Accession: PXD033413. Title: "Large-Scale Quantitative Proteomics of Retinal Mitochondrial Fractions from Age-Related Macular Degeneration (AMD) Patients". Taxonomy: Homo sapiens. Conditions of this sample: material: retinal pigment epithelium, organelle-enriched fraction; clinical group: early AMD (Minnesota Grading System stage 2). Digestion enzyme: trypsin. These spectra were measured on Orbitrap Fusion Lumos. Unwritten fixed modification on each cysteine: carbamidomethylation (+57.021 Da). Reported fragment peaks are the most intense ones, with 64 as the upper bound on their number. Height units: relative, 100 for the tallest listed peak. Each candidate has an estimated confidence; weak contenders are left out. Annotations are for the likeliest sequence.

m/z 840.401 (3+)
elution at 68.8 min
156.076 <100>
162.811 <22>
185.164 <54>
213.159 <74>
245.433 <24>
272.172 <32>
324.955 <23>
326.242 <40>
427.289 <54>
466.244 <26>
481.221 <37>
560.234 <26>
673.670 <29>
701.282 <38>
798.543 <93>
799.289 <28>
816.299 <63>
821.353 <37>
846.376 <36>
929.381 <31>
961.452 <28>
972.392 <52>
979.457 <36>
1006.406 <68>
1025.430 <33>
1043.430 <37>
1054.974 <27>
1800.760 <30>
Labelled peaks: 156.076 (y1), 185.164 (a2), 213.159 (b2), 326.242 (b3), 427.289 (b4), 701.282 (y7), 816.299 (y8), 972.392 (y10), 1025.430 (y11-H2O), 1043.430 (y11)
Match: LVLTPPAGAGPSGETGAAGVDGGCGGR[+0.9840]H 0.40
Observed mass: 2518.181 Da